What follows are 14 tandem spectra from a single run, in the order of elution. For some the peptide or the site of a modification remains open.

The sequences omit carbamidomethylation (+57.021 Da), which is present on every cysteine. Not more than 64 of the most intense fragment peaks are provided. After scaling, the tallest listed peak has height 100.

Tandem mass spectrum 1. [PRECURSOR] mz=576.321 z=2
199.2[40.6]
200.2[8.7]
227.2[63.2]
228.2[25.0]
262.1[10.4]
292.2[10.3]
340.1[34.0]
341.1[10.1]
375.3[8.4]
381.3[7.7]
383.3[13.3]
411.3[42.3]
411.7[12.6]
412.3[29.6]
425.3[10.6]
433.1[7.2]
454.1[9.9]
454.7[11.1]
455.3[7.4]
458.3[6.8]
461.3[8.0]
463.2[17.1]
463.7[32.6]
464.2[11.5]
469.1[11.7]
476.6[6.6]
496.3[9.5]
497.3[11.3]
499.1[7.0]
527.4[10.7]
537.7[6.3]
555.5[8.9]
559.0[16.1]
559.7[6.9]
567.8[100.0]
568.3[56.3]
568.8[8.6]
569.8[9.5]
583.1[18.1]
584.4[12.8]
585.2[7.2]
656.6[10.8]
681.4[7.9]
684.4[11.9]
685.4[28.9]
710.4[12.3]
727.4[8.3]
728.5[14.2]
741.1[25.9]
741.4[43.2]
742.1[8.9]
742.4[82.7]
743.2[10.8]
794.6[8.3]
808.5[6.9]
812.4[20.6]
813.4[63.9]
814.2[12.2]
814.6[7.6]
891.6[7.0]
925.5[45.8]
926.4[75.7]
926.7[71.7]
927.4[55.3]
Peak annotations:
199.2	a2
227.2	b2
262.1	y2
292.2	y5++
340.1	b3
383.3	a4
411.3	b4
425.3	y3
463.2	y9++
496.3	y4
568.3	prec-NH3++
583.1	y5
656.6	b7
684.4	y6
727.4	b8
741.4	y7
812.4	y8
925.5	y9
First choice: IIIAGTSAYSR - 99%
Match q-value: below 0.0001

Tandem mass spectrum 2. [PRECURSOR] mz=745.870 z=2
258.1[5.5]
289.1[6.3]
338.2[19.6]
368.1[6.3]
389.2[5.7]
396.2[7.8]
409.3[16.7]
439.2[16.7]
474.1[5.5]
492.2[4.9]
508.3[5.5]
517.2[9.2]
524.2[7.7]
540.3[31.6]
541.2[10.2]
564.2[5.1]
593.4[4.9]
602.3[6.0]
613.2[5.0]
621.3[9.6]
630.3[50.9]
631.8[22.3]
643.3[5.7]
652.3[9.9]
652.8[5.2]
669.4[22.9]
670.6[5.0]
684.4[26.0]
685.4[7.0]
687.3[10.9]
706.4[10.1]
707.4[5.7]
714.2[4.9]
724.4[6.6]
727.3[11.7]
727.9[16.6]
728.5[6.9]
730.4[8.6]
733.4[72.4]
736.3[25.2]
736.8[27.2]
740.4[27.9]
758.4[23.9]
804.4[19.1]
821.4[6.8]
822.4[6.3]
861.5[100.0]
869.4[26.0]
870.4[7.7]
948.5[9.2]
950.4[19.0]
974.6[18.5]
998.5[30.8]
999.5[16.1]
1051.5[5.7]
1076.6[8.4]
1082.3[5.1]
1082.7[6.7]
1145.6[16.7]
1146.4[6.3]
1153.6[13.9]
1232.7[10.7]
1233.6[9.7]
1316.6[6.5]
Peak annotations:
338.2	y2
389.2	b3
409.3	y3
508.3	y4
517.2	b4
602.3	a5
613.2	b5-NH3
630.3	b5
631.8	y11++
669.4	b6-H2O
687.3	b6
730.4	a7
733.4	y6
736.8	prec-H2O++
740.4	b7-H2O
758.4	b7
804.4	y7
861.5	y8
974.6	y9
1153.6	b11
1316.6	b12
First choice: VECQIGAPQVAYR - 99%
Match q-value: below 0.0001

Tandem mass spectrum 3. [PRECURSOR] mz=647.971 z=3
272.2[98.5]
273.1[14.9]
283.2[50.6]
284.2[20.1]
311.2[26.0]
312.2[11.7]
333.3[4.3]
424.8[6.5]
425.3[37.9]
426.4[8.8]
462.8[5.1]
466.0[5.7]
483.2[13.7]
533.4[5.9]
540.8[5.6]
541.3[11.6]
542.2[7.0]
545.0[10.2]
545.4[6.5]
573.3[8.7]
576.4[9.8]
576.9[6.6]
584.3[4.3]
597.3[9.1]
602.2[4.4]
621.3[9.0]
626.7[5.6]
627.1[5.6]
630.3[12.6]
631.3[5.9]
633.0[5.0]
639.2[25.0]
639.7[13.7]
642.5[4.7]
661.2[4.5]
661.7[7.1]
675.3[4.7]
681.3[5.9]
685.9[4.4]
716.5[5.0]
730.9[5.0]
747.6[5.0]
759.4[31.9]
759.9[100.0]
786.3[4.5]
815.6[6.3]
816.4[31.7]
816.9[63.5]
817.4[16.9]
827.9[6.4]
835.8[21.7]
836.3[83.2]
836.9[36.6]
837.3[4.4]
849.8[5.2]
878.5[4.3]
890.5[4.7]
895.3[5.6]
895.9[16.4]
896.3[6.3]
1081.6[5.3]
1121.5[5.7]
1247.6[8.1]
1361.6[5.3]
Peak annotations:
272.2	y2
283.2	a2
311.2	b2
425.3	b3
426.4	b3 isotope
483.2	b9-H2O++
545.0	y16+++
573.3	y5
597.3	y11++
621.3	b5
633.0	y12++
661.7	y13++
759.4	y15++
815.6	y7
816.4	y16++
836.3	b16++
1247.6	y12-NH3
First choice: YFNPVGAHPSGEIGEDPR - 99%
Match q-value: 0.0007

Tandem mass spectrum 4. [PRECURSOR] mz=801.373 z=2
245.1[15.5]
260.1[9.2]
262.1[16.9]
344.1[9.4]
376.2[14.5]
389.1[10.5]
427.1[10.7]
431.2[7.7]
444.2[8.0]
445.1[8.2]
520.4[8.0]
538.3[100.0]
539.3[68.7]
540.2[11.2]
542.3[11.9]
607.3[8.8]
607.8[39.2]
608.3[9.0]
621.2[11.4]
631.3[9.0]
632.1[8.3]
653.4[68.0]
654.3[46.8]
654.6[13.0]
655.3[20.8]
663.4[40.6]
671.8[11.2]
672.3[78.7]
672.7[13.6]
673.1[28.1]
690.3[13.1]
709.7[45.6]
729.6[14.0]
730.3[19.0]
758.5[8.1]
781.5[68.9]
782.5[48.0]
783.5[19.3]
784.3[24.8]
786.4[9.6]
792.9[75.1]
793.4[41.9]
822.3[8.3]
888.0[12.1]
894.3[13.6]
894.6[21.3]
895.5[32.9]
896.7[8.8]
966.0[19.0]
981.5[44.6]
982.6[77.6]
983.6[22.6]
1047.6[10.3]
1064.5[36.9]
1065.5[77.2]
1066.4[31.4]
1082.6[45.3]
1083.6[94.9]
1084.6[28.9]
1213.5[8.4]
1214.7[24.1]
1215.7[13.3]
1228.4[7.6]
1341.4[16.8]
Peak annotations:
245.1	y2-NH3
260.1	b3
262.1	y2
389.1	b4
520.4	y4-H2O
538.3	y4
607.8	y10++
621.2	b6
653.4	y5
672.3	y11++
690.3	b7-H2O
729.6	y12++
781.5	y6
792.9	prec-H2O++
894.6	y7
981.5	y8
1064.5	b10
1082.6	y9
1213.5	y10
First choice: SGDEMTSLKDYISR - 99%
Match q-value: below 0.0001

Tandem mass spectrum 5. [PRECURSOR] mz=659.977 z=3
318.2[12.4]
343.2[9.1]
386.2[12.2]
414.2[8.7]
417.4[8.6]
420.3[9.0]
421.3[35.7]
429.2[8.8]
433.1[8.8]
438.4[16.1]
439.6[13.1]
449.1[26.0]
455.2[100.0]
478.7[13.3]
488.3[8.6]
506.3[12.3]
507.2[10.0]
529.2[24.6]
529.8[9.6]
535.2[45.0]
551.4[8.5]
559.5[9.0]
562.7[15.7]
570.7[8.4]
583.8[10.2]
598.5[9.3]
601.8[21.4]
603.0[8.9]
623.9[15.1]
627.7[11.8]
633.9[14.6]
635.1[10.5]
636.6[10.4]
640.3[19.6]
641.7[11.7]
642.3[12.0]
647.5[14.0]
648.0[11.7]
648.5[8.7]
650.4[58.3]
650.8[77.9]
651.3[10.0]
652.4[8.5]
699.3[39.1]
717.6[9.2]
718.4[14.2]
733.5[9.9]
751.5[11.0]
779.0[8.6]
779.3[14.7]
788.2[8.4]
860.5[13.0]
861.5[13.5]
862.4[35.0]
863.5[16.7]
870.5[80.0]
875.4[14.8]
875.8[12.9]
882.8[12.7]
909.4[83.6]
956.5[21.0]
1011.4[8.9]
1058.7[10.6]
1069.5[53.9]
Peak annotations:
429.2	b4
455.2	y8++
535.2	b9++
583.8	b10++
640.3	b11++
642.3	y5
699.3	y6
875.4	y15++
909.4	y8
956.5	b8
1069.5	b9
First choice: DISLVHCMIPLGSCTM(+15.99)K - 90%
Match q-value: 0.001

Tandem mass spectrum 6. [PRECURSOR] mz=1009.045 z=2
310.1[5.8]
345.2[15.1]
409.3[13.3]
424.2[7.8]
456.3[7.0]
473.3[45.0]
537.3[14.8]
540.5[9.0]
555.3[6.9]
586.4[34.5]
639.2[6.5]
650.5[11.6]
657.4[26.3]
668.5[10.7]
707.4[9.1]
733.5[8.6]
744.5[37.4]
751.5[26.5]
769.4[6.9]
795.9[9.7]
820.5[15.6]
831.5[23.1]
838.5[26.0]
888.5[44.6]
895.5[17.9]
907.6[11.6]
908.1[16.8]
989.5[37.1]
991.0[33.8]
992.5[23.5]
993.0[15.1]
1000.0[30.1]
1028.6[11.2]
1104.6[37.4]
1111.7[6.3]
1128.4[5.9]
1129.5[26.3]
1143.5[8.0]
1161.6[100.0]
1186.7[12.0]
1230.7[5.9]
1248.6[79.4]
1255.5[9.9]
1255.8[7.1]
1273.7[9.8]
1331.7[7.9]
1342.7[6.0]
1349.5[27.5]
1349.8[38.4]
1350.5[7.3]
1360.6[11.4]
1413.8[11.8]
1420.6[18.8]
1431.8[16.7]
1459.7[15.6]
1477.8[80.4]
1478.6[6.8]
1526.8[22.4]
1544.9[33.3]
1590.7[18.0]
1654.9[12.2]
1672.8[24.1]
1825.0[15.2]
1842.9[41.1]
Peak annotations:
310.1	b3-H2O
345.2	y3
409.3	b4-H2O
456.3	y4-NH3
473.3	y4
540.5	b5
586.4	y5
650.5	b7-H2O
657.4	y6
668.5	b7
744.5	y7
751.5	b8-H2O
769.4	b8
795.9	y17++
831.5	y8
838.5	b9-H2O
888.5	y9
895.5	b10-H2O
989.5	y10
1000.0	prec-H2O++
1028.6	b11
1104.6	y11
1111.7	b12-H2O
1129.5	b12
1143.5	y12-H2O
1161.6	y12
1186.7	b13
1230.7	y13-H2O
1248.6	y13
1255.8	b14-H2O
1273.7	b14
1331.7	y14-H2O
1342.7	b15-H2O
1349.8	y14
1360.6	b15
1420.6	y15
1431.8	b16
1459.7	y16-H2O
1477.8	y16
1478.6	y16 isotope
1526.8	b17-H2O
1544.9	b17
1590.7	y17
1654.9	b18-H2O
1672.8	b18 or y18-NH3
1825.0	b20-H2O
1842.9	b20
First choice: LITVLGATSGDTGSSAIQGLR - 99%
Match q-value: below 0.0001

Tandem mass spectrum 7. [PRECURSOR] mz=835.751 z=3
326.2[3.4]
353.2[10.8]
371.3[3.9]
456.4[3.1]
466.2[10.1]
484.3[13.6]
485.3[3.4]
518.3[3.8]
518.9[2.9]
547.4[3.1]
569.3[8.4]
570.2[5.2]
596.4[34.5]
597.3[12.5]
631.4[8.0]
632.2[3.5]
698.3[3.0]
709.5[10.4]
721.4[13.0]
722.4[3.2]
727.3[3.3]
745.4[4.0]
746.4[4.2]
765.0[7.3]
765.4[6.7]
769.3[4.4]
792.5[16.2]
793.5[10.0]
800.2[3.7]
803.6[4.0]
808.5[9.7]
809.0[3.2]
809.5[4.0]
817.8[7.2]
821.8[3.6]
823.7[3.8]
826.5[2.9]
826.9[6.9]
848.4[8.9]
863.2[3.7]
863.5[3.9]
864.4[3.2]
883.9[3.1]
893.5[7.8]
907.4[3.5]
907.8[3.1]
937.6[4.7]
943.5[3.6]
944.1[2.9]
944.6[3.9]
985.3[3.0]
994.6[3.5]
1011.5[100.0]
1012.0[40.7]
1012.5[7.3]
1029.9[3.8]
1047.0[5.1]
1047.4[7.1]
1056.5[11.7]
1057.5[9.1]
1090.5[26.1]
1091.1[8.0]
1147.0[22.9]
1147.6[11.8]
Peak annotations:
326.2	b3
466.2	b5-H2O
484.3	b5
485.3	b5 isotope
721.4	b8-H2O
722.4	b8-H2O isotope
883.9	y15++
1011.5	y18++
1047.0	y19++
1090.5	y20++
1147.0	y21++
First choice: VIISAPSADAPMFVM(+15.99)GVNHLEYK - 50%; or VIISAPSADAPM(+15.99)FVMGVNHLEYK - 40%
The doubt is over which residue is modified.

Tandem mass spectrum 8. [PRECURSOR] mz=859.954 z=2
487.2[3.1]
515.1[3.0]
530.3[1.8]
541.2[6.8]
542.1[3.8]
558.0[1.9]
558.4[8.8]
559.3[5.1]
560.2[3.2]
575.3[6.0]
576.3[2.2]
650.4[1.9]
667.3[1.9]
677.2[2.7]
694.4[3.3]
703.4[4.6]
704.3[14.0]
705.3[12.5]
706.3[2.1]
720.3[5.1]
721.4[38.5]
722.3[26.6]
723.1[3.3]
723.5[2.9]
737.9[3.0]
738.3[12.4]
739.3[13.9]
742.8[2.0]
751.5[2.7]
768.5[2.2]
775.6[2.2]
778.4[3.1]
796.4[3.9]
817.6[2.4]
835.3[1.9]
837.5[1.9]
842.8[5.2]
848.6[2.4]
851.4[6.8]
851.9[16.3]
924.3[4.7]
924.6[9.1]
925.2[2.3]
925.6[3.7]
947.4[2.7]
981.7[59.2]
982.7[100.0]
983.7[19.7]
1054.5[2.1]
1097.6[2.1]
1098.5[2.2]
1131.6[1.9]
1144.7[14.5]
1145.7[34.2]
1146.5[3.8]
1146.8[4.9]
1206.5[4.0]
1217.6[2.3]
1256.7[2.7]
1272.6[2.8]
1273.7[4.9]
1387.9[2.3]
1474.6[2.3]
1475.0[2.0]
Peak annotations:
487.2	b5-NH3
558.4	b6-NH3
575.3	b6
576.3	b6 isotope
720.3	b7-H2O
721.4	b7-NH3
738.3	b7
835.3	b8
851.9	prec-NH3++
981.7	y9
1144.7	y10
First choice: FANNGAYPPDLSLIVK - 90%
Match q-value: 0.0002

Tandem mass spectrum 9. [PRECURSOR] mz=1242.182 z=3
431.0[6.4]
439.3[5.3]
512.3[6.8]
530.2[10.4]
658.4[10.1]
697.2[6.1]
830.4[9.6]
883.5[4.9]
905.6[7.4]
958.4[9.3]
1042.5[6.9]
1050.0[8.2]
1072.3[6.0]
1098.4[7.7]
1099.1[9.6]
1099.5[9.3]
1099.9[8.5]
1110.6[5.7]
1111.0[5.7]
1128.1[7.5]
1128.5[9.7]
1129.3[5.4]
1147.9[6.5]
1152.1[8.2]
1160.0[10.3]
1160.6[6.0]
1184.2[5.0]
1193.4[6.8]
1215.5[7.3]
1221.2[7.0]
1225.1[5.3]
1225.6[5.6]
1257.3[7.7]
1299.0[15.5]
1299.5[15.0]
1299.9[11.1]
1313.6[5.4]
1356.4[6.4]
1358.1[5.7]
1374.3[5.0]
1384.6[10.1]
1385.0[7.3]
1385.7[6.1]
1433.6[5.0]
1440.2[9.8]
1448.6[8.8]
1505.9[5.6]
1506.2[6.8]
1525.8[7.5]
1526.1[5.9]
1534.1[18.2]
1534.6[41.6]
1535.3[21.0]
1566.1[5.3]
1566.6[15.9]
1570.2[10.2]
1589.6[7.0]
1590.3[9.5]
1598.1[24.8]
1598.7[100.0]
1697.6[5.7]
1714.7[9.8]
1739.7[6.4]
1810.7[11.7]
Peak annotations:
431.0	b4
512.3	b5-H2O
530.2	b5
658.4	b7
830.4	b9
905.6	y15++
958.4	b10 or b19++
1099.1	y30+++
1110.6	b12-H2O
1128.5	b12
1129.3	b12 isotope
1152.1	y20++
1225.6	y21++
1299.0	y22++
1384.6	y24++
1433.6	y12-NH3
1505.9	y26++
1534.1	y27++
1598.1	y29++
1739.7	b32++
1810.7	y33-NH3++ or y33-H2O++
First choice: SDLDVGAGDQGIM(+15.99)FGYASDETENCM(+15.99)PLTHMMATK - 25%; or SDLDVGAGDQGIM(+15.99)FGYASDETENCMPLTHM(+15.99)MATK - 15%; or SDLDVGAGDQGIM(+15.99)FGYASDETENCMPLTHMM(+15.99)ATK - 15%; or SDLDVGAGDQGIMFGYASDETENCM(+15.99)PLTHM(+15.99)MATK - 10%
The doubt is over which residue is modified.

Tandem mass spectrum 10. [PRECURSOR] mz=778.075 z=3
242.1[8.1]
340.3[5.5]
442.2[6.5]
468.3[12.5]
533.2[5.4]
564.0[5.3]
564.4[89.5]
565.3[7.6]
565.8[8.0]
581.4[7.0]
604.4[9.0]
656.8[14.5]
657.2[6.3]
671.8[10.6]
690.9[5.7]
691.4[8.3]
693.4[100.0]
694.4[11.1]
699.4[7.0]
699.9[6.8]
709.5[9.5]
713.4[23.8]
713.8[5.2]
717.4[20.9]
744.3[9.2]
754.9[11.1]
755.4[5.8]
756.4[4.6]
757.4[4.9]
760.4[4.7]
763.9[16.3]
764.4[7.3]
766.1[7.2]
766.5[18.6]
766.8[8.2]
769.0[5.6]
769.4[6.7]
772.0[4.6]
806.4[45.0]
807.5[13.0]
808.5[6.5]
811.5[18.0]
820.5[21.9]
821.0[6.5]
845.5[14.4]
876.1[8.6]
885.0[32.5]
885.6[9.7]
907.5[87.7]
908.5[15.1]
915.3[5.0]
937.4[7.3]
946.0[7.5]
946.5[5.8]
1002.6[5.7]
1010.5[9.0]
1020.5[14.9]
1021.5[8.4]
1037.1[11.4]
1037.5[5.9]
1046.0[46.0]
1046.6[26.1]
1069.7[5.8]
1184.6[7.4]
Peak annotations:
242.1	b2
442.2	b4
564.4	y4
565.3	y4 isotope
565.8	y9-H2O++
656.8	b11++
693.4	y5
694.4	y5 isotope
699.4	b6-H2O
713.4	b12++
717.4	b6
744.3	y12++
763.9	b13++
806.4	y6
807.5	y6 isotope
811.5	b14-H2O++
820.5	b14++
845.5	b7
876.1	b15-H2O++
885.0	b15++
907.5	y7
908.5	y7 isotope
946.0	y15++
1002.6	y8-H2O
1010.5	y16++
1020.5	y8
1021.5	y8 isotope
1037.1	y17-H2O++
1046.0	y17++
1184.6	b10
First choice: LQAEQFKPLEQLTLEPYER - 99%
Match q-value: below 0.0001

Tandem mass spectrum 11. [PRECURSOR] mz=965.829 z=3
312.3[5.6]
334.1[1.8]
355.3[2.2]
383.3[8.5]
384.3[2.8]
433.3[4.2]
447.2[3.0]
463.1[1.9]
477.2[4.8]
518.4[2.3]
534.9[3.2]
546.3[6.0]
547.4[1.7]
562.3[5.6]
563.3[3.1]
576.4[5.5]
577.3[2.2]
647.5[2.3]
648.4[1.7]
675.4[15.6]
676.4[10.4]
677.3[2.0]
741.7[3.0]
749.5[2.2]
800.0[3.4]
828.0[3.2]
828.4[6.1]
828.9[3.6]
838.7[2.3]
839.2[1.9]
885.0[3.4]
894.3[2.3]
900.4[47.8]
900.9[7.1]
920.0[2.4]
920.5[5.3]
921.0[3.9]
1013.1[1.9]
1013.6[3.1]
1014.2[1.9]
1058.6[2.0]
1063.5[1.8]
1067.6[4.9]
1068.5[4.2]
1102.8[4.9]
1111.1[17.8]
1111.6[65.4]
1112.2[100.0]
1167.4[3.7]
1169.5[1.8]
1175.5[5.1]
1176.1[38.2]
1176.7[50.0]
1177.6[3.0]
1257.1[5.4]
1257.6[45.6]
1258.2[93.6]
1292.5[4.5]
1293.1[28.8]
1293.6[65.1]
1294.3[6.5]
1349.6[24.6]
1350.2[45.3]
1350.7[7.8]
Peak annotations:
312.3	b3
383.3	b4
384.3	b4 isotope
546.3	b5
547.4	b5 isotope
675.4	b6
828.0	y16++
920.0	y18++
1067.6	y9
1068.5	y9 isotope
1111.1	y21++
1175.5	y22++
1257.6	y23++
1293.1	y24++
1349.6	y25++
First choice: VVIAYEPVWAIGTGVTATPEQAQETHK - 90%
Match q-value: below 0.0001

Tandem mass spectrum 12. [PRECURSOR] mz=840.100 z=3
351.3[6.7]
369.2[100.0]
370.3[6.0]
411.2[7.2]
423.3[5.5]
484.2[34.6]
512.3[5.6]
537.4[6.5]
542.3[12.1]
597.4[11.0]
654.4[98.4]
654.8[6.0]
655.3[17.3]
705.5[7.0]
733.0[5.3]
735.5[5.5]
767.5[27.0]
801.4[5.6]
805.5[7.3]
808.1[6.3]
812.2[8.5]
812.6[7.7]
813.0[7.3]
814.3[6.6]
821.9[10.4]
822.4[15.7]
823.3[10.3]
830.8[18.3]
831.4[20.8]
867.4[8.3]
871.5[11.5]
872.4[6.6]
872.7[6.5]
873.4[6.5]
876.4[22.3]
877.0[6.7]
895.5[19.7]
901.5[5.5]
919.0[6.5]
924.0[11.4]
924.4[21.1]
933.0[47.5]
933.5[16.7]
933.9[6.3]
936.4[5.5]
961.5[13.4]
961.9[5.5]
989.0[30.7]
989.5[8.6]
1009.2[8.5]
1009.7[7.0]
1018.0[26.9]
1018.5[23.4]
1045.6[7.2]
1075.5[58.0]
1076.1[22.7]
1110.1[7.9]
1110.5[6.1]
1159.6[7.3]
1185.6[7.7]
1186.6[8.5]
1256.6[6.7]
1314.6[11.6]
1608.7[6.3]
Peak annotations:
351.3	y3-H2O
369.2	y3
370.3	y3 isotope
411.2	b4-H2O
484.2	y4
512.3	y9++
542.3	b5
597.4	y5
654.4	y6
767.5	y7
812.2	b14++
876.4	b15++
895.5	y8
924.0	b16-H2O++
933.0	b16++
961.5	b17++
989.0	y17++
1009.2	b18-H2O++
1018.0	b18++
1045.6	y18++
1075.5	b19++
1110.1	y19++
1159.6	y20++
1186.6	y10
1314.6	b12-H2O
First choice: EAVELPLTHNDLYQQIGIDPPR - 99%
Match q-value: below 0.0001

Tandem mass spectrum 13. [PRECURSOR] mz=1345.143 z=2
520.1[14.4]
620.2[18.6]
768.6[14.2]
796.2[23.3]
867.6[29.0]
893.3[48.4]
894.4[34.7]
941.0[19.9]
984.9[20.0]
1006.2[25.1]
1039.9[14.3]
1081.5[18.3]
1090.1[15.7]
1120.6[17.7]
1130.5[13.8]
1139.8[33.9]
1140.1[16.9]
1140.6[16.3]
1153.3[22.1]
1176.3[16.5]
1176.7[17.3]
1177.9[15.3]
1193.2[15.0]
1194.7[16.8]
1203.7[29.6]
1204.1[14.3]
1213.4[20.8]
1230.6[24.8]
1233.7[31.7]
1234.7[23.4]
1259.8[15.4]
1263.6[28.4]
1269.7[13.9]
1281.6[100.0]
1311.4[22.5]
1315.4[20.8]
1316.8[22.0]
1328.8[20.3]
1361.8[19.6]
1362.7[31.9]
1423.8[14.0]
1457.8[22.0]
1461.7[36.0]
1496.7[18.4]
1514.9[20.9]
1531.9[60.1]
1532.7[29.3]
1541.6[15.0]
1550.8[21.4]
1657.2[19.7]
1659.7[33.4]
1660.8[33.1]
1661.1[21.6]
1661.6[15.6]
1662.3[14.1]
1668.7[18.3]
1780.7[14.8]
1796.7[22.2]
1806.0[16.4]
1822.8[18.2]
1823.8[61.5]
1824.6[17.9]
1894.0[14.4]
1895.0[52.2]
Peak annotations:
620.2	y6
796.2	b8
867.6	b9
893.3	y9
894.4	y9 isotope
1006.2	y10
1130.5	a12
1176.7	y12
1177.9	y12 isotope
1233.7	y13
1234.7	y13 isotope
1316.8	y27++
1361.8	y14
1496.7	b16-NH3
1531.9	y16
1659.7	y18
1660.8	y18 isotope
1796.7	b19
1822.8	y19
1894.0	y20
First choice: GINPDEAVAYGAAVQGGILSGEGGEETK - 90%
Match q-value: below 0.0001

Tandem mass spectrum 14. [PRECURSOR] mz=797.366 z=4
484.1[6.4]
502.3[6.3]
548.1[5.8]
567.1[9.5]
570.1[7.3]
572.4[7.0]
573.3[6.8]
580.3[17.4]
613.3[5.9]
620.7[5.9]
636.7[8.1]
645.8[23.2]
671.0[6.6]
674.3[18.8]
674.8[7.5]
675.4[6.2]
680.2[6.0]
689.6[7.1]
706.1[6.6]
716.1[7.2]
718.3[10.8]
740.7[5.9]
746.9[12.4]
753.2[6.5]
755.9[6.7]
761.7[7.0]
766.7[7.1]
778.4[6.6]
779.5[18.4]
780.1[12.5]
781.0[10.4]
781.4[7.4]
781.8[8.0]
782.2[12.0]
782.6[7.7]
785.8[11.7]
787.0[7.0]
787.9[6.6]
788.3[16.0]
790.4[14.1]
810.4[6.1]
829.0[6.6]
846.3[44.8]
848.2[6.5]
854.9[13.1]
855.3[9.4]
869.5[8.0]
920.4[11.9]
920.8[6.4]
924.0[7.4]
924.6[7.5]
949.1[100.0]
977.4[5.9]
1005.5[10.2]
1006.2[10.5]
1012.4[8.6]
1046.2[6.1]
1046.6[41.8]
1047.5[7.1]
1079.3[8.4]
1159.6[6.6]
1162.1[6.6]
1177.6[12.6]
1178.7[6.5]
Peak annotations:
718.3	b6
746.9	y13++
790.4	y14++
846.3	b7
854.9	y15++
920.4	y16++
949.1	y17++
1005.5	y18++
1012.4	b9-H2O
1079.3	y19++
1159.6	b10-H2O
1177.6	b10
1178.7	b10 isotope
First choice: CPEALFQPSFLGMESPGVHETTYNSIM(+15.99)K - 90%
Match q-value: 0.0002

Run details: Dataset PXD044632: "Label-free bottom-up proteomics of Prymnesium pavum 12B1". This sample is of Prymnesium parvum origin. Recorded for this sample: strain: 12B1; material: lyophilized cell pellet; extract: tryptic peptides (urea/SDS lysate). Protease used: trypsin. Acquisition: CID on Orbitrap Fusion. MS2 resolution: low (0.5 m/z tolerance).